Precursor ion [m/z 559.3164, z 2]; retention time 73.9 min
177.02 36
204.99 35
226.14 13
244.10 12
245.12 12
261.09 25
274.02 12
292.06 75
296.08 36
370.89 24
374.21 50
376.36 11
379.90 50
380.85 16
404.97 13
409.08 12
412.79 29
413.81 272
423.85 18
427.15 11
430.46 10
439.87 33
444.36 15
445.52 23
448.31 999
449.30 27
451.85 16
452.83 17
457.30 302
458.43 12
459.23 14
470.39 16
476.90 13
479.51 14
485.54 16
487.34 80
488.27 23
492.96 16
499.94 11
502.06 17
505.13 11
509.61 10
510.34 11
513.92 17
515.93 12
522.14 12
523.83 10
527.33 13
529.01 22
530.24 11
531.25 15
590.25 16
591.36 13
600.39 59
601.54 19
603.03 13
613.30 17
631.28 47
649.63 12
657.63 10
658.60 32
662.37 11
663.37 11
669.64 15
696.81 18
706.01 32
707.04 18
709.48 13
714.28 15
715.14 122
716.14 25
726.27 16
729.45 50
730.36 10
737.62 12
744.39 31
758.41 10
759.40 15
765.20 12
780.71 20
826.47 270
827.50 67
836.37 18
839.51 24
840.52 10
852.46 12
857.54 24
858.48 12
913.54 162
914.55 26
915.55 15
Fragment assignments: 177.02 a2, 204.99 b2, 261.09 y2, 292.06 b3, 374.21 y3, 413.81 y7²⁺, 448.31 y8-H2O²⁺, 457.30 y8²⁺, 487.34 y4, 488.27 y4 M+1, 600.39 y5, 601.54 y5 M+1, 631.28 b6, 729.45 y6, 730.36 y6 M+1, 744.39 b7, 826.47 y7, 827.50 y7 M+1, 839.51 b8-H2O, 840.52 b8-H2O M+1, 857.54 b8, 858.48 b8 M+1, 913.54 y8, 914.55 y8 M+1
Candidates:
#1 GFSPEIILNK (confidence 99%)
Mass error: +0.3 ppm; Matched intensity: 69%; Bond coverage: 7 of 9; Protein: DNA topoisomerase (ATP-hydrolyzing) (gyrA, Q600B1); Protein positions: 347-356; Order not shown by the fragments: G1-F2, N9-K10

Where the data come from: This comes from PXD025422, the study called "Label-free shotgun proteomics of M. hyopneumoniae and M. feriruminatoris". Species listed for the study: Mesomycoplasma hyopneumoniae 232 and Mycoplasma feriruminatoris. Recorded for this sample: strain: 232; material: cells; medium: Hayflick medium without glucose with 0.5% sodium pyruvate; time: 48 h growth. For digestion, trypsin was used. MS2 spectra: CID, acquired on LTQ Orbitrap Velos. Fragment m/z values are accurate only to about 0.5.